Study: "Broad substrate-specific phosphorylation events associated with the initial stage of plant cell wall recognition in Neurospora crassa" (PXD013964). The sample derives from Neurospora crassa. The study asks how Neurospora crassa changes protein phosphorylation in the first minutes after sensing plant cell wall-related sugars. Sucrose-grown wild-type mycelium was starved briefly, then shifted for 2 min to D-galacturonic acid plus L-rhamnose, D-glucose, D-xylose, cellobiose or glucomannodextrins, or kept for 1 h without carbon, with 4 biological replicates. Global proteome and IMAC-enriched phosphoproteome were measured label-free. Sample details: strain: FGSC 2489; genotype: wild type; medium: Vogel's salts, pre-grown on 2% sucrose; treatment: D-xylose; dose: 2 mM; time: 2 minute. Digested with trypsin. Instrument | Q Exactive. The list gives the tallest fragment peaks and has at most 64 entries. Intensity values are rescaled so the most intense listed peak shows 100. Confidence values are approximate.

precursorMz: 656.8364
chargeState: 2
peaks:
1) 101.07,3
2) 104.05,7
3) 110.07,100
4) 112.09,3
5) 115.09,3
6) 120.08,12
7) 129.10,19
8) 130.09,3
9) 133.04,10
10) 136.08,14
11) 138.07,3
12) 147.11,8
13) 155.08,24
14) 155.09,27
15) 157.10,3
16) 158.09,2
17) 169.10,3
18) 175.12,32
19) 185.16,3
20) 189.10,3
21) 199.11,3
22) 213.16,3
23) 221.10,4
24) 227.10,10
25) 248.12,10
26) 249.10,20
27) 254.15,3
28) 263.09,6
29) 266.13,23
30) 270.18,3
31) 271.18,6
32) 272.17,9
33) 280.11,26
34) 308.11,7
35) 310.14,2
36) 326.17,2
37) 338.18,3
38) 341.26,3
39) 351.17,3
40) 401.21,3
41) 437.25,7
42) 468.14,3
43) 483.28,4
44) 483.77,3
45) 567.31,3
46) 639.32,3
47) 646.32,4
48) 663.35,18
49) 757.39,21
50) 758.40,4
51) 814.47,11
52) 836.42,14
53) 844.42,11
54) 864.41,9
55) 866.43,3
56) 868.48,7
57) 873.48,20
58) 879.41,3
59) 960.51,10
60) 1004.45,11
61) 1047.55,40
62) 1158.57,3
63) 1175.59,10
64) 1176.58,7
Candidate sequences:
#1 HQSSPIPEVYR | confident, 99%
Elemental formula: C58H89N17O18
Matched intensity: 51%
Bond coverage: 8 of 10
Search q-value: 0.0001
Protein match: Nucleoporin Pom152 (NCU10747, A7UWA2)
Stretches of unproven order: P5-I6, P7-E8
Labelled peaks:
y1	175.12
y2	338.18
y3	437.25
y5	663.35
y7	873.48
y8	960.51
y9	1047.55
y10	1175.59
b2	266.13
y1-NH3	158.09
y5-NH3	646.32
y10-NH3	1158.57
b2-H2O	248.12
b2-NH3	249.10
int. PE-CO	199.11
int. PE	227.10
int. PEV	326.17
immonium Q	101.07
immonium H	110.07
immonium R-NH3	112.09
immonium Y	136.08